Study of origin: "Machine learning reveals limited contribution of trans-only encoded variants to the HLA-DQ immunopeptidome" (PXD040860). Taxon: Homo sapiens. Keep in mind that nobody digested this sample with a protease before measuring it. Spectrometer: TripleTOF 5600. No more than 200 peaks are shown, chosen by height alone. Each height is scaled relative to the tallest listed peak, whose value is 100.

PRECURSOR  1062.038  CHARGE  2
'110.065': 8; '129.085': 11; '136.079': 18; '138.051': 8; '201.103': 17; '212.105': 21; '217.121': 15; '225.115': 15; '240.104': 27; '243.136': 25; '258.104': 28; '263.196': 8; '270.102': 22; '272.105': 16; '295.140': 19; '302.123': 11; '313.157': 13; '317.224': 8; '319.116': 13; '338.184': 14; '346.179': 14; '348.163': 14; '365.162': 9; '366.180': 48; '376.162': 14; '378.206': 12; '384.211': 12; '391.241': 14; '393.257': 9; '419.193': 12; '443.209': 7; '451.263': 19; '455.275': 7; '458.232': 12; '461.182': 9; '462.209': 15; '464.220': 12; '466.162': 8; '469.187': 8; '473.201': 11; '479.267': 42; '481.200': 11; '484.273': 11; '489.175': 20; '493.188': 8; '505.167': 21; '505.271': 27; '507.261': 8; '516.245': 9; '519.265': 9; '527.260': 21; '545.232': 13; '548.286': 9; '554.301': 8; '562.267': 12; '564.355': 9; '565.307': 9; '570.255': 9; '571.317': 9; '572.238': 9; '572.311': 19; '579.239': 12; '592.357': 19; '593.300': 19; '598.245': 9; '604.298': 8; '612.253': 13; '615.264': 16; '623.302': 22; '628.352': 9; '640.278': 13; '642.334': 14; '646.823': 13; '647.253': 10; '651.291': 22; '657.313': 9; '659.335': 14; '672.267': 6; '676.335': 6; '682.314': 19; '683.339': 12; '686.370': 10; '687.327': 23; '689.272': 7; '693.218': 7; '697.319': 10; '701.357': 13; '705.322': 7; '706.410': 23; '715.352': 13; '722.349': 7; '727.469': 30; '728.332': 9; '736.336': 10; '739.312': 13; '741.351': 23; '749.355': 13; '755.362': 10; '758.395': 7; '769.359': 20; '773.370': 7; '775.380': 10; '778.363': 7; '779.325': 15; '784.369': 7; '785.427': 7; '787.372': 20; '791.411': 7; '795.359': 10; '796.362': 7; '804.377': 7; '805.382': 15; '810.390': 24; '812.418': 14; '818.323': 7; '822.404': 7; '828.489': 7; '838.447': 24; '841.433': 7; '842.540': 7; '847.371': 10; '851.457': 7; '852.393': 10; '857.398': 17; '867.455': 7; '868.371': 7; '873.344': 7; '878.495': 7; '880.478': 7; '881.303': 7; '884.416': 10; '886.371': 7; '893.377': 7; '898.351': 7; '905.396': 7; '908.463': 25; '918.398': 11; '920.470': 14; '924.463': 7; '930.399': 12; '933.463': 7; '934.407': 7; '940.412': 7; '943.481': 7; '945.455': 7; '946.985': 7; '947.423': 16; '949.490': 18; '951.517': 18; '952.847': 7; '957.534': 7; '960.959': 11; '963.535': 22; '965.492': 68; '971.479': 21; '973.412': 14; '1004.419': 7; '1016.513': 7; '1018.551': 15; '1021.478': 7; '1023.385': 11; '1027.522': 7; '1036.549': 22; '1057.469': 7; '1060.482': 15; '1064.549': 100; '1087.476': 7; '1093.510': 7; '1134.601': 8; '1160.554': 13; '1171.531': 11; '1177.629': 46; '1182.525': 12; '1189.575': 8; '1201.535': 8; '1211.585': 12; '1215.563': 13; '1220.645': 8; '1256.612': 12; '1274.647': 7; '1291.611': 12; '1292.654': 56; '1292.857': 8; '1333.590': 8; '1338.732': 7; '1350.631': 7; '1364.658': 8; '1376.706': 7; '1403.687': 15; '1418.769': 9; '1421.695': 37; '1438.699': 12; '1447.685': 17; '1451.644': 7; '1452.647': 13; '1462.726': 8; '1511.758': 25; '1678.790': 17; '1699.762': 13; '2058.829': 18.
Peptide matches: {"ILHDINSDGVLDEQELEAL": "99%"}
Mods: none
Theoretical neutral mass: 2122.0430 Da
Share of listed intensity explained: 23%
Bonds covered: 12 of 18
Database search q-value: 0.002
Protein: Nucleobindin-1 (NUCB1, Q02818)
Position in protein: 250-268
Taxon: Homo sapiens
Matched peaks: 1215.563 y11, 479.267 b4, 592.357 b5 +I, 706.410 b6 +N, 908.463 b8 +SD, 965.492 b9 +G, 1064.549 b10 +V, 1177.629 b11 +L, 1292.654 b12 +D, 646.823 b12^2, 1421.695 b13 +E, 775.380 b14^2 +Q, 1678.790 b15 +E, 960.959 b17^2 +LE, 940.412 y17-NH3^2, 947.423 b9-H2O, 1160.554 b11-NH3, 1274.647 b12-H2O, 1403.687 b13-H2O, 451.263 a4, 564.355 a5, 1036.549 a10, 366.180 LHD internal